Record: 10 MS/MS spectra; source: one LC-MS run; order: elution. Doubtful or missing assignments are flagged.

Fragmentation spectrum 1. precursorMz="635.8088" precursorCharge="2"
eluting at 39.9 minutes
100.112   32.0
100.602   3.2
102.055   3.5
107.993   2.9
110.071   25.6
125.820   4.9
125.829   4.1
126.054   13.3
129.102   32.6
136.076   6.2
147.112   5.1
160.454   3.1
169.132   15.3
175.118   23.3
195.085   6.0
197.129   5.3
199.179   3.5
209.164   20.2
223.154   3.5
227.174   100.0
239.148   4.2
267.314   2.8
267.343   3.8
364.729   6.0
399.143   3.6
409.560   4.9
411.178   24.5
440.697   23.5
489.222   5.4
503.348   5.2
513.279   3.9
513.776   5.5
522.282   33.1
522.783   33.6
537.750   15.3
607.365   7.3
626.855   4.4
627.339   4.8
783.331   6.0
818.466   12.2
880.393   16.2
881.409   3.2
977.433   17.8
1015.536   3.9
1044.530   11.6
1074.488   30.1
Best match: VPPPPPC(+71.04)CHPR
Probability correct: 65%
Lower-ranked matches: anything else, 35%
Measured neutral mass: 1269.603 Da
Marked peaks: 110.071 (imm. H) | 169.132 (a2) | 175.118 (y1) | 197.129 (b2) | 440.697 (y7(2+)) | 489.222 (y8(2+)) | 537.750 (y9(2+)) | 783.331 (y6) | 880.393 (y7) | 977.433 (y8) | 1074.488 (y9)

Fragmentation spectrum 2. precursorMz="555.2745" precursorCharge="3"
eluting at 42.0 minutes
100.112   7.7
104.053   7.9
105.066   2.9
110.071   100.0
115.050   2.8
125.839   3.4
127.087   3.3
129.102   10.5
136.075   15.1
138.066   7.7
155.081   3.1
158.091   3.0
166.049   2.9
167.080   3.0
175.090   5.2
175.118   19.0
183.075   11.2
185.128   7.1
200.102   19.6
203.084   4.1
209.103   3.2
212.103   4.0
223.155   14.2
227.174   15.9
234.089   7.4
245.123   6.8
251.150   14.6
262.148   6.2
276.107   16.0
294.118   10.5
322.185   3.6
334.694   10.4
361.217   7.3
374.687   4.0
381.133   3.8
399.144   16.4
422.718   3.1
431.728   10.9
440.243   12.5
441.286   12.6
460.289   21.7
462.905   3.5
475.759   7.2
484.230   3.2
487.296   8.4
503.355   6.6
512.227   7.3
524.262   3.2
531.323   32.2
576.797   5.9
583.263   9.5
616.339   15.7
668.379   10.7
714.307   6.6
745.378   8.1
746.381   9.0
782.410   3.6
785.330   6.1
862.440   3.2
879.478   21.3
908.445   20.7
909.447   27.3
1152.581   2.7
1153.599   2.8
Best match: SC(+71.04)HLAMAPNHAVVSR
Probability correct: 70%
Lower-ranked matches: anything else, 30%
Measured neutral mass: 1662.802 Da
Marked peaks: 104.053 (imm. M) | 110.071 (imm. H) | 158.091 (y1-NH3) | 175.090 (internal AM-CO) | 175.118 (y1) | 185.128 (internal LA) | 203.084 (internal AM) | 209.103 (internal HA) | 212.103 (internal PN) | 223.155 (internal HL-CO) | 234.089 (a2) | 245.123 (y2-NH3) | 251.150 (internal HL) | 262.148 (y2) | 322.185 (internal HLA) | 334.694 (y6(2+)) | 361.217 (y3) | 381.133 (b3-H2O) | 399.144 (b3) | 431.728 (y8-NH3(2+)) | 440.243 (y8(2+)) | 460.289 (y4) | 475.759 (y9(2+)) | 484.230 (a4) | 512.227 (b4) | 531.323 (y5) | 576.797 (y11(2+)) | 583.263 (b5) | 668.379 (y6) | 714.307 (b6) | 785.330 (b7) | 862.440 (y8-NH3) | 879.478 (y8) | 1152.581 (y11)

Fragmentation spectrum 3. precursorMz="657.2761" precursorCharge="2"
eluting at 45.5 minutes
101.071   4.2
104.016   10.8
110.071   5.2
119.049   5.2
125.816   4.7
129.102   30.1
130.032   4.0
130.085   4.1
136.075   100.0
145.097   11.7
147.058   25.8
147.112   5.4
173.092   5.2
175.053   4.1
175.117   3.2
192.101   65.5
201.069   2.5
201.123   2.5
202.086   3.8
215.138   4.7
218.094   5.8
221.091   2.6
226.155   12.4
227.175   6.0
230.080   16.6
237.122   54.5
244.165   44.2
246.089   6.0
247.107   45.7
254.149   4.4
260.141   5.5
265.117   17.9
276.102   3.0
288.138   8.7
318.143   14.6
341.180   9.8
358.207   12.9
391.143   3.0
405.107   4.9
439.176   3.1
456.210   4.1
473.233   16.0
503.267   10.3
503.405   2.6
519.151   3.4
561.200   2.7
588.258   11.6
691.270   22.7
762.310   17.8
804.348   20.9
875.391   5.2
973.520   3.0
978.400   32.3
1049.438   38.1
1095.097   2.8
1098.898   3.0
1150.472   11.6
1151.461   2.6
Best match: YTAC(+71.04)LCDDNPK
Probability correct: 75%
Lower-ranked matches: anything else, 25%
Measured neutral mass: 1312.538 Da
Marked peaks: 129.102 (y1-H2O) | 130.085 (y1-NH3) | 136.075 (imm. Y) | 145.097 (internal TA-CO) | 147.112 (y1) | 173.092 (internal TA) | 218.094 (internal AC(+71.04)-CO) | 226.155 (y2-H2O) | 237.122 (a2) | 244.165 (y2) | 246.089 (internal AC(+71.04)) | 247.107 (b2-H2O) | 260.141 (internal C(+71.04)L-CO) | 265.117 (b2) | 288.138 (internal C(+71.04)L) | 318.143 (b3-H2O) | 341.180 (y3-NH3) | 358.207 (y3) | 391.143 (internal C(+71.04)LC) | 456.210 (y4-NH3) | 473.233 (y4) | 588.258 (y5) | 691.270 (y6) | 804.348 (y7) | 978.400 (y8) | 1049.438 (y9) | 1150.472 (y10)

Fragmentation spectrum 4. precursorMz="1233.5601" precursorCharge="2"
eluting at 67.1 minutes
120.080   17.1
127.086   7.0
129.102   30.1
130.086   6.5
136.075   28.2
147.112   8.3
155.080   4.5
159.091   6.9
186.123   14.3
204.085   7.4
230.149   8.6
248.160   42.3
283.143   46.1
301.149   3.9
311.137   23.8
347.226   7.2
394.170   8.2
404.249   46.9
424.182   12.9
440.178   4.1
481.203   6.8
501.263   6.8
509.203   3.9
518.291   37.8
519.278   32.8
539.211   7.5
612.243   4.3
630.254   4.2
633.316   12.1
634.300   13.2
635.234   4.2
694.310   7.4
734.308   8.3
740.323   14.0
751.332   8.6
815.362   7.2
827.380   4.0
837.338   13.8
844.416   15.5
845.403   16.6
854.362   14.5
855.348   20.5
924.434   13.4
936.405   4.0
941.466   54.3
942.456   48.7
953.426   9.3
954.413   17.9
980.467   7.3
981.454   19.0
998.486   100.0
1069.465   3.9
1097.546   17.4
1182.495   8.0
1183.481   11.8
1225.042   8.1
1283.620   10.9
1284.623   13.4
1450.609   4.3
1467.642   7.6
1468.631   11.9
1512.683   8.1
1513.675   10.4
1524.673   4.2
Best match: YFEN(+0.98)GKDVNDWVGPPNDNGVTK
Probability correct: 98%
Lower-ranked matches: none
Mass error: -3.2 ppm
Species: Homo sapiens
Measured neutral mass: 2465.106 Da
Marked peaks: 120.080 (imm. F) | 127.086 (internal GP-CO) | 129.102 (y1-H2O) | 130.086 (y1-NH3) | 136.075 (imm. Y) | 147.112 (y1) | 155.080 (internal GP) | 159.091 (imm. W) | 186.123 (internal GK) | 230.149 (y2-H2O) | 248.160 (y2) | 283.143 (a2) | 301.149 (internal N(+0.98)GK) | 311.137 (b2) | 347.226 (y3) | 404.249 (y4) | 424.182 (internal PPND) | 440.178 (b3) | 501.263 (y5-NH3) | 518.291 (y5) | 633.316 (y6) | 740.323 (b6) | 827.380 (y8-NH3) | 837.338 (b7-H2O) | 844.416 (y8) | 855.348 (b7) | 924.434 (y9-NH3) | 936.405 (b8-H2O) | 941.466 (y9) | 954.413 (b8) | 980.467 (y10-H2O) | 981.454 (y10-NH3) | 998.486 (y10) | 1097.546 (y11) | 1183.481 (b10) | 1225.042 (prec-NH3(2+)) | 1283.620 (y12) | 1284.623 (y12 isotope) | 1450.609 (b12-H2O) | 1468.631 (b12) | 1512.683 (y14) | 1513.675 (y14 isotope)

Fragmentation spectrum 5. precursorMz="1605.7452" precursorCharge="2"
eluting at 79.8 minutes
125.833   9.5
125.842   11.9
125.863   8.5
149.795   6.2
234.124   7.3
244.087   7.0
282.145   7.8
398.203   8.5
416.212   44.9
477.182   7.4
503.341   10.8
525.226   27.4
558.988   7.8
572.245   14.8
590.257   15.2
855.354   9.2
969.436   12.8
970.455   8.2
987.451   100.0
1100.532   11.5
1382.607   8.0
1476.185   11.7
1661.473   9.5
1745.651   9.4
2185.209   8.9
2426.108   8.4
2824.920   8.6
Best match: NFPPSQDASGDLYTTSSQLTLPATQC(+71.04)PDGK
Probability correct: 40%
Lower-ranked matches: anything else, 60%
Measured neutral mass: 3209.476 Da
Marked peaks: 234.124 (a2) | 282.145 (internal PPS) | 398.203 (y4-H2O) | 416.212 (y4) | 525.226 (internal PPSQD) | 572.245 (y5-H2O) | 590.257 (y5) | 969.436 (y9-H2O) | 987.451 (y9) | 1100.532 (y10)

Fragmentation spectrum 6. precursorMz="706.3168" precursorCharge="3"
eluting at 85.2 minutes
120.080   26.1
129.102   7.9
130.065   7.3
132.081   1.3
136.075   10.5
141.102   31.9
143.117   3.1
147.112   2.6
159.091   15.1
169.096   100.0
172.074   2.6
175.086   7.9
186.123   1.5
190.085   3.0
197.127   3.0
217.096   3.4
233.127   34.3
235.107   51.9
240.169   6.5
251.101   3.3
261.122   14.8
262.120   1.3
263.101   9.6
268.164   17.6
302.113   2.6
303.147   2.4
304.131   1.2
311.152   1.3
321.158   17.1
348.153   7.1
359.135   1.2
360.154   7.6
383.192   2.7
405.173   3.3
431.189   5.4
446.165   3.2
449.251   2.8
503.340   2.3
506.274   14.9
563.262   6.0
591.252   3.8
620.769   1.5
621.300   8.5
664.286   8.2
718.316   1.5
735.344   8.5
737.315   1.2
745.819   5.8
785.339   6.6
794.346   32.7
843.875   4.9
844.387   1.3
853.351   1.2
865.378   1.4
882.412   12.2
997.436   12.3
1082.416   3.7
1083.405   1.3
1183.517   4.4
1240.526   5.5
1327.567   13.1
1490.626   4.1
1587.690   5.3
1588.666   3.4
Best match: DFPAVPYSGWDFNDGKC(+71.04)K
Probability correct: 90%
Lower-ranked matches: none
Mass error: -3.5 ppm
Measured neutral mass: 2115.929 Da
Marked peaks: 120.080 (imm. F) | 129.102 (y1-H2O) | 136.075 (imm. Y) | 141.102 (internal PA-CO) | 147.112 (y1) | 159.091 (imm. W) | 169.096 (internal PA) | 186.123 (internal GK) | 197.127 (internal VP) | 233.127 (internal PY-CO) | 235.107 (a2) | 251.101 (internal YS) | 261.122 (internal PY) | 263.101 (b2) | 268.164 (internal PAV) | 302.113 (internal WD) | 303.147 (y2-H2O) | 304.131 (y2-NH3) | 311.152 (y5(2+)) | 321.158 (y2) | 348.153 (internal PYS) | 359.135 (internal GWD) | 360.154 (b3) | 405.173 (internal PYSG) | 431.189 (b4) | 446.165 (internal SGWD) | 449.251 (y3) | 506.274 (y4) | 591.252 (internal PYSGW) | 620.769 (y10(2+)) | 621.300 (y5) | 664.286 (y11(2+)) | 718.316 (y6-NH3) | 735.344 (y6) | 737.315 (y12-NH3(2+)) | 745.819 (y12(2+)) | 785.339 (y13-H2O(2+)) | 794.346 (y13(2+)) | 843.875 (y14(2+)) | 865.378 (y7-NH3) | 882.412 (y7) | 997.436 (y8) | 1183.517 (y9) | 1240.526 (y10) | 1327.567 (y11) | 1490.626 (y12) | 1587.690 (y13)

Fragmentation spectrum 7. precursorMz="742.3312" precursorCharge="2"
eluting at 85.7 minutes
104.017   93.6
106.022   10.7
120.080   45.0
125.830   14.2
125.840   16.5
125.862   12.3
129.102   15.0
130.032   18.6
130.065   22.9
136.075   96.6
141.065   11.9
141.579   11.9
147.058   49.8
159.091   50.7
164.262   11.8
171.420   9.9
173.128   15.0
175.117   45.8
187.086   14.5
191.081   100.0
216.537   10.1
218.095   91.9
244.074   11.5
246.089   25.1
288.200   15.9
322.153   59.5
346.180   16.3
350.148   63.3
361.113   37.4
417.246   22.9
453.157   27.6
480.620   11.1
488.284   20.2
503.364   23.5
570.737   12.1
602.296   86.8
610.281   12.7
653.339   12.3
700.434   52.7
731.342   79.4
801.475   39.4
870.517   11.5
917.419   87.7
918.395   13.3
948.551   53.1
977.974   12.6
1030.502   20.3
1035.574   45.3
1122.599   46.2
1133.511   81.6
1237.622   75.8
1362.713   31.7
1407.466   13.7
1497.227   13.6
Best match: YWCLWEGAQNGR at M+1
Probability correct: 99%
Lower-ranked matches: none
Species: Homo sapiens
Measured neutral mass: 1482.648 Da (M+1 peak)
Marked peaks: 136.075 (imm. Y) | 159.091 (imm. W) | 175.117 (y1) | 322.153 (a2) | 346.180 (y3) | 350.148 (b2) | 453.157 (b3) | 602.296 (y6) | 731.342 (y7) | 917.419 (y8) | 1030.502 (y9) | 1133.511 (y10)

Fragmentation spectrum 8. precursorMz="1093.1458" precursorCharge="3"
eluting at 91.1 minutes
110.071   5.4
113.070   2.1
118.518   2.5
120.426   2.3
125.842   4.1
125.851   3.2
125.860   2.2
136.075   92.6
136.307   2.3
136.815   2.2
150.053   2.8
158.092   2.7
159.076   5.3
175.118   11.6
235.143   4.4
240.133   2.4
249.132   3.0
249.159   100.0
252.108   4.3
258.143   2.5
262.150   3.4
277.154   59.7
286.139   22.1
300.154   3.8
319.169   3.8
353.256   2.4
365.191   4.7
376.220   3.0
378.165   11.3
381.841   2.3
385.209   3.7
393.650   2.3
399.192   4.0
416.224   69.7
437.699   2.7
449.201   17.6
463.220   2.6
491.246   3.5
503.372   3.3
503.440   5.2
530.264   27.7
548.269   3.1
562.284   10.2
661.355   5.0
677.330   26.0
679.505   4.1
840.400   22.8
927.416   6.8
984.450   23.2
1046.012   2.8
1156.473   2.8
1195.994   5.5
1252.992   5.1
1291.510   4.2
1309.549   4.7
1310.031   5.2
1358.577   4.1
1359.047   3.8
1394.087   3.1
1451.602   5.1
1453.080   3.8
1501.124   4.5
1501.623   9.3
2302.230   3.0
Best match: IYVDAVIN(-17.03)HM(+15.99)CGNAVSAGTSSTCGSYFNPGSR
Probability correct: 15%
Lower-ranked matches: IYVDAVINHM(+15.99)CGN(-17.03)AVSAGTSSTCGSYFNPGSR, 15%; anything else, 70%
Measured neutral mass: 3276.416 Da
Marked peaks for the first candidate: 110.071 (imm. H) | 136.075 (imm. Y) | 158.092 (y1-NH3) | 159.076 (internal SA) | 175.118 (y1) | 240.133 (internal AVS-H2O) | 249.159 (a2) | 258.143 (internal AVS) | 262.150 (y2) | 277.154 (b2) | 286.139 (internal VDA) | 319.169 (y3) | 376.220 (b3) | 378.165 (internal YVD) | 399.192 (y4-NH3) | 416.224 (y4) | 449.201 (internal YVDA) | 491.246 (b4) | 530.264 (y5) | 562.284 (b5) | 661.355 (b6) | 677.330 (y6) | 840.400 (y7) | 927.416 (y8) | 984.450 (y9) | 1358.577 (y27(2+)) | 1394.087 (y28(2+)) | 1451.602 (y29(2+)) | 1501.124 (y30(2+)) | 1501.623 (y30(2+) isotope)

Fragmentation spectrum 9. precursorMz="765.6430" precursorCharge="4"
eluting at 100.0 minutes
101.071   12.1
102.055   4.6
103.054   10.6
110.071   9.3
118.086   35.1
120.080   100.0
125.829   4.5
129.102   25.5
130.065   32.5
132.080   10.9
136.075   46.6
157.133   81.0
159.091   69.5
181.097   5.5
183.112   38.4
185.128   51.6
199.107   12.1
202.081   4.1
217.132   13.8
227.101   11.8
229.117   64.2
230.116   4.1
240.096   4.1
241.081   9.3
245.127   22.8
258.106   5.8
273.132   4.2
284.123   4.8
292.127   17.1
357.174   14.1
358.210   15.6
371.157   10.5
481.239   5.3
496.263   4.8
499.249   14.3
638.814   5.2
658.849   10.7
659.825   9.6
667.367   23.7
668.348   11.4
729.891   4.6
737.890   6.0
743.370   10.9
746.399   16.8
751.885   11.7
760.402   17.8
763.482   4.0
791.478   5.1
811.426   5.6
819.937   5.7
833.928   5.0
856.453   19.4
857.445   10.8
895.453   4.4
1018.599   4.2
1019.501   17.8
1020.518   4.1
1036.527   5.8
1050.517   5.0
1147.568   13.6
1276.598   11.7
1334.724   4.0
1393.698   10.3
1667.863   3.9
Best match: AILDKLHNLNSNWFPEGSKPFIYQEV
Probability correct: 90%
Lower-ranked matches: none
Mass error: -4.0 ppm
Species: Homo sapiens
Measured neutral mass: 3058.543 Da
Marked peaks: 101.071 (imm. Q) | 102.055 (imm. E) | 110.071 (imm. H) | 118.086 (y1) | 120.080 (imm. F) | 136.075 (imm. Y) | 157.133 (a2) | 159.091 (imm. W) | 185.128 (b2) | 199.107 (internal PE-CO) | 202.081 (internal NS) | 217.132 (internal FP-CO) | 227.101 (internal PE) | 229.117 (y2-H2O) | 240.096 (internal QE-H2O) | 245.127 (internal FP) | 258.106 (internal QE) | 284.123 (internal PEG) | 292.127 (internal YQ) | 357.174 (y3-H2O) | 358.210 (internal PFI) | 371.157 (internal PEGS) | 499.249 (internal PEGSK) | 658.849 (b12-NH3(2+)) | 667.367 (b12(2+)) | 751.885 (b13-NH3(2+)) | 760.402 (b13(2+)) | 763.482 (a7) | 791.478 (b7) | 833.928 (b14(2+)) | 895.453 (y7) | 1018.599 (b9) | 1020.518 (prec(3+)) | 1393.698 (y12)

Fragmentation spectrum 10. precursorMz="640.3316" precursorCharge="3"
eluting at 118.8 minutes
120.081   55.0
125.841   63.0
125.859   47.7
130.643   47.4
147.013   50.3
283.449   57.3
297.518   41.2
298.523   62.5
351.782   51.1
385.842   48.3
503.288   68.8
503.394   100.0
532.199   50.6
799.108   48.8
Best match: unassigned
Measured neutral mass: 1917.973 Da

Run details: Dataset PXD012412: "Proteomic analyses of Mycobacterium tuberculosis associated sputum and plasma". The study covers Mycobacterium tuberculosis and Homo sapiens. Protein cleavage by trypsin. These are HCD spectra acquired on Q Exactive.